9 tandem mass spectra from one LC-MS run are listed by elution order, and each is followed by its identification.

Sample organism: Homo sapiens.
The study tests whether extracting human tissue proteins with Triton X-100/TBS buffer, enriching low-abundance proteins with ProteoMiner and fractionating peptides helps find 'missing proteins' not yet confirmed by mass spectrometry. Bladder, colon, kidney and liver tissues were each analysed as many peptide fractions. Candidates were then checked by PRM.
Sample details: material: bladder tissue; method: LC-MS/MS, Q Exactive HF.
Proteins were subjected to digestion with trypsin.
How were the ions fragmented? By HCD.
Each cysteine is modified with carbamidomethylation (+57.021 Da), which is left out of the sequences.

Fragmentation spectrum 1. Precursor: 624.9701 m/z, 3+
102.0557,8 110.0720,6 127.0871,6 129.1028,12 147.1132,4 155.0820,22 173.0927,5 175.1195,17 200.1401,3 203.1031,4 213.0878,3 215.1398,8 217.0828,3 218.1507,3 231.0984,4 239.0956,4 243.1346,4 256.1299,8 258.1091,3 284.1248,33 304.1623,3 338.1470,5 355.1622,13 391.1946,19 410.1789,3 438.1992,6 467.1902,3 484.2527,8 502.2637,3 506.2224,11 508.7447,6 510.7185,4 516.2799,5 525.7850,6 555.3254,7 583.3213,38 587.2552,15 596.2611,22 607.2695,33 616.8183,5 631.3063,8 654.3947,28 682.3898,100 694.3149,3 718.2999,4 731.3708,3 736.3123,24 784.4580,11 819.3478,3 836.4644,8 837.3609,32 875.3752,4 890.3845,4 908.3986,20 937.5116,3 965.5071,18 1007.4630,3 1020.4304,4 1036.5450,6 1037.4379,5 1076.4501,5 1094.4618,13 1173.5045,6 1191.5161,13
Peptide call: RPETVVPGEATETDSER
Reliability: confident, 99%
Modifications: none
Elemental formula: C76H125N23O32
Ions assigned: 682.3898 b6; 583.3213 b5; 607.2695 y5; 284.1248 PGE internal; 837.3609 y7; 654.3947 a6; 736.3123 y6; 596.2611 y11^2+; 155.0820 PG internal; 908.3986 y8; 391.1946 y3; 965.5071 b9; 175.1195 y1; 587.2552 y11-H2O^2+; 355.1622 PGEA internal; 1094.4618 y10; 1191.5161 y11; 506.2224 y4; 102.0557 imm E; 484.2527 b4; 836.4644 b8; 555.3254 a5; 1036.5450 b10; 1173.5045 y11-H2O; 127.0871 PG-CO internal; 173.0927 AT internal; 1076.4501 y10-H2O; 1037.4379 y9; 231.0984 ET internal; 890.3845 y8-H2O; 718.2999 y6-H2O; 203.1031 ET-CO internal; 304.1623 y2; 410.1789 y7-H2O^2+; 819.3478 y7-H2O; 937.5116 a9; 217.0828 TD internal; 213.0878 ET-H2O internal; 258.1091 GEA internal

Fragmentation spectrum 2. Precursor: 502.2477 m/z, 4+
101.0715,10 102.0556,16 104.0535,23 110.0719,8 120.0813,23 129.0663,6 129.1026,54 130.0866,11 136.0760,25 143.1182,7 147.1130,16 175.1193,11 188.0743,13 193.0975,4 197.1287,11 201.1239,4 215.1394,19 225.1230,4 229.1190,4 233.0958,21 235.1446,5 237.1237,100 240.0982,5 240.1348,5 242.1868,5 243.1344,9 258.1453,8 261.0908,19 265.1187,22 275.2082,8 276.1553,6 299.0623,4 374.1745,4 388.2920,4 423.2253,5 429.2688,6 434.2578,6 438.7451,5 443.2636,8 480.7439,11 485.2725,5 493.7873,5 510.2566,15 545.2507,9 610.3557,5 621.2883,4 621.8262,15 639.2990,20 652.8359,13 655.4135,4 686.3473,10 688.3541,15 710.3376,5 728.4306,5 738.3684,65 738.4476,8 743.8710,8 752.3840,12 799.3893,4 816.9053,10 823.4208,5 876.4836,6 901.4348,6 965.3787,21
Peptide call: MELEQANERECEVLKK
Reliability: confident, 99%
Modifications: only the fixed ones
Elemental formula: C82H140N24O30S2
Ions assigned: 129.1026 y1-H2O; 104.0535 imm M; 233.0958 a2; 261.0908 b2; 147.1130 y1; 102.0556 imm E; 688.3541 y11^2+; 652.8359 y10^2+; 752.3840 y12^2+; 130.0866 y1-NH3; 101.0715 imm Q; 816.9053 y13^2+; 743.8710 y12-NH3^2+; 275.2082 y2; 388.2920 y3; 374.1745 b3
Another precursor seems to contribute: TYVESFEK/2 at m/z 501.74, with 265.1187 b2; 276.1553 y2; 423.2253 y3; 510.2566 y4; 639.2990 y5; 738.3684 y6; 901.4348 y7

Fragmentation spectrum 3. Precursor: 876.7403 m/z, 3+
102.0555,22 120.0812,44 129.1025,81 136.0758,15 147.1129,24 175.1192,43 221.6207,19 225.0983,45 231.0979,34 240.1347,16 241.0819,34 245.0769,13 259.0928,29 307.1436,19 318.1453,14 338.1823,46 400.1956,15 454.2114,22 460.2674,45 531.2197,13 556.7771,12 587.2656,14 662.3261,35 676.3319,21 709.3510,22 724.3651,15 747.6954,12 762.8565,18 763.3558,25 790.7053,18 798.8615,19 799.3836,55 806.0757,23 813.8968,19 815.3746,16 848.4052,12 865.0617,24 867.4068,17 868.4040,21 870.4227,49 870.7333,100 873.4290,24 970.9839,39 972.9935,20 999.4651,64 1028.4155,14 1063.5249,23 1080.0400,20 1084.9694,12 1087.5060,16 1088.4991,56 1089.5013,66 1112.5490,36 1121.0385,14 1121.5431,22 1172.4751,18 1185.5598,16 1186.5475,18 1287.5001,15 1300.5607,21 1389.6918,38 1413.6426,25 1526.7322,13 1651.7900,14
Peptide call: EEEDGQWKEEQKLEAHSDWVR
Reliability: confident, 99%
Modifications: none
Elemental formula: C113H166N32O41
Ions assigned: 870.7333 parent-H2O^3+; 999.4651 y8; 799.3836 y6; 870.4227 y7; 460.2674 y3; 225.0983 HS internal; 175.1192 y1; 970.9839 y15^2+; 1112.5490 y9; 662.3261 y5; 241.0819 b2-H2O; 231.0979 a2; 259.0928 b2; 1063.5249 y17^2+; 102.0555 a1; 1121.5431 y18^2+ isotope; 813.8968 y13^2+; 790.7053 y19^3+; 1185.5598 y19^2+; 815.3746 b13^2+; 400.1956 y6^2+; 1121.0385 y18^2+; 245.0769 ED internal; 556.7771 y9^2+; 1084.9694 b18^2+; 747.6954 y18^3+

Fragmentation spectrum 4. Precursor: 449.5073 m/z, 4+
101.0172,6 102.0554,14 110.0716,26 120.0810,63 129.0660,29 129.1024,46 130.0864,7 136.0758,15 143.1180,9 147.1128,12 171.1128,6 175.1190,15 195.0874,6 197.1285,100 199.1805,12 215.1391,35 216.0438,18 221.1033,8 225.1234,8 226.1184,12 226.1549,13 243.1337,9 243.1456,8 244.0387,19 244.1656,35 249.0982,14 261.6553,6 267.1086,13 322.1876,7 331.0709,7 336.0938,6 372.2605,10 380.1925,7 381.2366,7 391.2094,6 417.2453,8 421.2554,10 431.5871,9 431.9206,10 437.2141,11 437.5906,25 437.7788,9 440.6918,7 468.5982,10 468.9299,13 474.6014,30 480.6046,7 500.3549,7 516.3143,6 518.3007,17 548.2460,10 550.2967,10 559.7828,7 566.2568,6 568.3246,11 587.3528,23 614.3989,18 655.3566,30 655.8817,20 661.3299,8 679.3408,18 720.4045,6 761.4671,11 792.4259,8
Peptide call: EIIEHGIELFNKKPK
Reliability: confident, 99%
Modifications: none
Elemental formula: C83H135N21O23
Ions assigned: 120.0810 imm F; 129.1024 y1-H2O; 244.1656 y2; 215.1391 a2; 110.0716 imm H; 437.5906 y11^3+; 587.3528 y10^2+; 655.8817 y11^2+; 679.3408 b6; 614.3989 y5; 518.3007 y13^3+; 102.0554 a1; 249.0982 EH-H2O internal; 267.1086 EH internal; 226.1549 y2-H2O; 147.1128 y1; 437.2141 IEHG internal; 761.4671 y6; 372.2605 y3; 437.7788 y7^2+; 243.1337 b2; 143.1180 GI-CO internal; 225.1234 b2-H2O; 243.1456 NK internal; 661.3299 b6-H2O; 792.4259 b7; 417.2453 y14^4+; 380.1925 IEH internal; 381.2366 y6^2+; 130.0864 y1-NH3; 480.6046 y12^3+; 500.3549 y4; 171.1128 GI internal; 195.0874 HG internal; 720.4045 y12^2+

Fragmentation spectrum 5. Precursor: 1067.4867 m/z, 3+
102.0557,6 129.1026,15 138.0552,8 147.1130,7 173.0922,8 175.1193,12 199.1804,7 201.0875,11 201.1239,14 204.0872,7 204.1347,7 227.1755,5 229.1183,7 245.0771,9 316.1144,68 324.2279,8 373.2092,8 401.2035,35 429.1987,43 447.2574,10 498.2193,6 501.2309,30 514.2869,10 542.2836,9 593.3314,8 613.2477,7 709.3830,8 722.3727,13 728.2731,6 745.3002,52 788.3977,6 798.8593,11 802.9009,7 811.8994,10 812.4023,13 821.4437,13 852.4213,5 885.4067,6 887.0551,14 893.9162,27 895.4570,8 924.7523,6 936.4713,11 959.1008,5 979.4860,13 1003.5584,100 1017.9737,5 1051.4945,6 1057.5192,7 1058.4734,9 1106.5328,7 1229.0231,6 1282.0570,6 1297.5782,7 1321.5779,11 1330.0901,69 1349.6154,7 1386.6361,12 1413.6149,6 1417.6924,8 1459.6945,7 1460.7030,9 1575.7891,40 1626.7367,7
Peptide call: AEDILPTYDQEDREDEEEKADYVTAAGK
Reliability: fairly confident, 90%
Modifications: none
Elemental formula: C135H206N34O56
Ions assigned: 1330.0901 y23^2+; 316.1144 b3; 429.1987 b4; 401.2035 a4; 129.1026 y1-H2O; 722.3727 b7-H2O; 1386.6361 y24^2+; 201.0875 b2; 1321.5779 y23-NH3^2+; 447.2574 y5; 514.2869 a5; 542.2836 b5; 895.4570 y9; 709.3830 y7; 173.0922 a2; 324.2279 ILP internal; 147.1130 y1; 204.1347 y2; 102.0557 imm E

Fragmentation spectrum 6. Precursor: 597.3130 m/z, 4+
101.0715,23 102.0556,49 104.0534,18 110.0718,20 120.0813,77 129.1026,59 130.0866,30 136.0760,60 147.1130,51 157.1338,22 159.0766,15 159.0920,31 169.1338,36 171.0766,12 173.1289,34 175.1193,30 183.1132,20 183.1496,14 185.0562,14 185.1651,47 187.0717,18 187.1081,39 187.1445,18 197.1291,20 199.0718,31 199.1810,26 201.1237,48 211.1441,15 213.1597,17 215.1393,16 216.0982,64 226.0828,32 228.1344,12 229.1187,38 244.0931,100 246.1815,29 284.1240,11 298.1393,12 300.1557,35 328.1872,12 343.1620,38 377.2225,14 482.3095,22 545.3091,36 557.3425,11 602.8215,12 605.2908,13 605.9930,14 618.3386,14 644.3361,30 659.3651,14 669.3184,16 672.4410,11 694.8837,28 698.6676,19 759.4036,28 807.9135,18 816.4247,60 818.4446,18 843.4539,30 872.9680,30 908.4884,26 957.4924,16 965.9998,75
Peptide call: NEVIDALNEAIDKREEGIMVK
Reliability: confident, 99%
Modifications: none
Elemental formula: C101H172N28O36S
Ions assigned: 244.0931 b2; 965.9998 y17^2+; 216.0982 a2; 816.4247 y14^2+; 129.1026 y1-H2O; 147.1130 y1; 102.0556 imm E; 201.1237 EV-CO internal; 185.1651 VI-CO internal; 229.1187 EV internal; 343.1620 b3; 545.3091 y9^2+; 300.1557 IDA internal; 226.0828 b2-H2O; 644.3361 y17^3+; 130.0866 y1-NH3; 872.9680 y15^2+; 246.1815 y2; 694.8837 y12^2+; 759.4036 y13^2+; 908.4884 y16^2+; 187.0717 DA internal; 104.0534 imm M; 807.9135 y14-NH3^2+; 213.1597 VI internal; 957.4924 y17-NH3^2+; 159.0766 DA-CO internal; 377.2225 y3; 659.3651 y11^2+; 605.9930 y16^3+; 228.1344 LN internal; 328.1872 VID internal; 602.8215 y10^2+

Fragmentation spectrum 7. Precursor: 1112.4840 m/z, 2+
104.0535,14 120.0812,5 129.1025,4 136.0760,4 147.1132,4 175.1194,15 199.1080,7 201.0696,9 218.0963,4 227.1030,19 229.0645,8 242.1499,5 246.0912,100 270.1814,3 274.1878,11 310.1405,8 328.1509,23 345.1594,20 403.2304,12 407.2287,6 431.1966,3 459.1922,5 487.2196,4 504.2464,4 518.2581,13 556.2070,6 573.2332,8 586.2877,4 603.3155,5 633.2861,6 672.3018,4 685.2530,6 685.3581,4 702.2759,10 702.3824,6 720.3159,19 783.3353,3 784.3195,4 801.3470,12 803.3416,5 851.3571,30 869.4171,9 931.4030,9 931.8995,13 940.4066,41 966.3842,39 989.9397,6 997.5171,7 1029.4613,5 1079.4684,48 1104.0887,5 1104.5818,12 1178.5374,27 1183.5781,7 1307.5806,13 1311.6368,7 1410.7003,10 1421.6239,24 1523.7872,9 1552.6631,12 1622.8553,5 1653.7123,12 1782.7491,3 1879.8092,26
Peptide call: MNVPETMNEVLDMSDDEVR
Reliability: confident, 99%
Modifications: none
Elemental formula: C89H146N24O36S3
Ions assigned: 246.0912 b2; 1079.4684 y9; 940.4066 y16^2+; 966.3842 y8; 851.3571 y7; 1178.5374 y10; 1879.8092 y16; 1421.6239 y12; 328.1509 PET internal; 345.1594 b3; 227.1030 PE internal; 720.3159 y6; 175.1194 y1; 104.0535 imm M; 931.8995 y16-NH3^2+; 518.2581 y4; 1307.5806 y11; 1653.7123 y14; 1552.6631 y13; 403.2304 y3; 274.1878 y2; 702.2759 PETMNE internal; 931.4030 y16-H2O^2+; 310.1405 PET-H2O internal; 229.0645 b2-NH3; 573.2332 PETMN internal; 199.1080 PE-CO internal; 989.9397 y17^2+; 633.2861 y5; 459.1922 PETM internal; 803.3416 b7; 218.0963 a2; 672.3018 b6; 1782.7491 y15

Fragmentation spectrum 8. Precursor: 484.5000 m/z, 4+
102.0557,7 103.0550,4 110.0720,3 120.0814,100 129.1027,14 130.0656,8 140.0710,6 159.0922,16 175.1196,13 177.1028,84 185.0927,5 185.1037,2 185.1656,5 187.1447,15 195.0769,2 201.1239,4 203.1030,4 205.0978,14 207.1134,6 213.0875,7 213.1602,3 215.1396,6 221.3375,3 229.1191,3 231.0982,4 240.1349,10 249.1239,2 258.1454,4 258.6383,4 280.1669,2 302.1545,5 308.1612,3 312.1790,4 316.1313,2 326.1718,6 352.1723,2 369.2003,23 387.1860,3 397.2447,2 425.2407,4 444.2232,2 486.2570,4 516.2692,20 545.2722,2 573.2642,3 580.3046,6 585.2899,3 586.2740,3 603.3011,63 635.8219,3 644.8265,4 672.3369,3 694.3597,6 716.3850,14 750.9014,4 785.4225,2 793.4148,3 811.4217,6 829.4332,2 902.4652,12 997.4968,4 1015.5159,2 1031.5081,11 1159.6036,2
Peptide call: GFETLVEKEWISFGHR
Reliability: confident, 99%
Modifications: none
Elemental formula: C90H131N23O25
Ions assigned: 120.0814 imm F; 177.1028 a2; 603.3011 y5; 369.2003 y3; 516.2692 y4; 159.0922 imm W; 187.1447 TL-CO internal; 205.0978 b2; 716.3850 y6; 175.1196 y1; 902.4652 y7; 1031.5081 y8; 240.1349 EK-H2O internal; 213.0875 ET-H2O internal; 102.0557 imm E; 694.3597 y11^2+; 580.3046 y9^2+; 215.1396 TL internal; 302.1545 y5^2+; 185.1656 LV-CO internal; 258.6383 y4^2+; 231.0982 ET internal; 203.1030 ET-CO internal; 486.2570 VEKE internal; 201.1239 IS internal; 750.9014 y12^2+; 258.1454 EK internal; 644.8265 y10^2+; 312.1790 y2; 635.8219 y10-H2O^2+; 573.2642 EKEW internal; 586.2740 y5-NH3; 229.1191 VE internal; 585.2899 y5-H2O; 213.1602 LV internal; 387.1860 EKE internal; 110.0720 imm H; 1159.6036 y9; 352.1723 y3-NH3; 316.1313 b3-H2O; 185.1037 y3^2+; 1015.5159 b9-H2O; 444.2232 KEW internal

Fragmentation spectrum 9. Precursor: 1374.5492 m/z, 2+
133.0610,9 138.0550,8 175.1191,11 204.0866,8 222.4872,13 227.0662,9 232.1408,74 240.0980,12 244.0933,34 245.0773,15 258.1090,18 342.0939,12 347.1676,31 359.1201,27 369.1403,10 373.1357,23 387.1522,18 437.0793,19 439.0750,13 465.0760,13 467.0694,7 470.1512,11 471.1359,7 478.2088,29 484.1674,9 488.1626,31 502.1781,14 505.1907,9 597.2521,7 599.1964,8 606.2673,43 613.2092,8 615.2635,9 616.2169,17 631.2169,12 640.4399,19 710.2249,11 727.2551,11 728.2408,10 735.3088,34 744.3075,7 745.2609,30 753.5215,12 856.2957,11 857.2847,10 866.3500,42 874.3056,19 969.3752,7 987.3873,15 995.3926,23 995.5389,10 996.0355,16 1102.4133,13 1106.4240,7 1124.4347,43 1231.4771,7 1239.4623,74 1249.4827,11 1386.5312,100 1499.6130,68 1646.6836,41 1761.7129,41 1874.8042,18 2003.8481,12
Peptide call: DQDEQEELDFLFDEEMEQMDGR
Reliability: confident, 99%
Modifications: none
Elemental formula: C113H166N28O48S2
Ions assigned: 1386.5312 y11; 232.1408 y2; 1239.4623 y10; 1499.6130 y12; 606.2673 y5; 1124.4347 y9; 866.3500 y7; 1646.6836 y13; 1761.7129 y14; 244.0933 b2; 735.3088 y6; 347.1676 y3; 488.1626 b4; 745.2609 b6; 478.2088 y4; 359.1201 b3; 995.3926 y8; 373.1357 QDE internal; 874.3056 b7; 1874.8042 y15; 258.1090 EQ internal; 387.1522 EQE internal; 616.2169 b5; 987.3873 b8; 245.0773 DE internal; 502.1781 DEQE internal; 1102.4133 b9; 342.0939 b3-NH3; 240.0980 EQ-H2O internal; 2003.8481 y16; 175.1191 y1; 470.1512 b4-H2O; 727.2551 b6-H2O; 1249.4827 b10; 856.2957 b7-H2O; 728.2408 b6-NH3; 369.1403 EQE-H2O internal; 857.2847 b7-NH3; 227.0662 b2-NH3; 599.1964 b5-NH3; 471.1359 b4-NH3; 969.3752 b8-H2O; 1106.4240 y9-H2O; 1231.4771 b10-H2O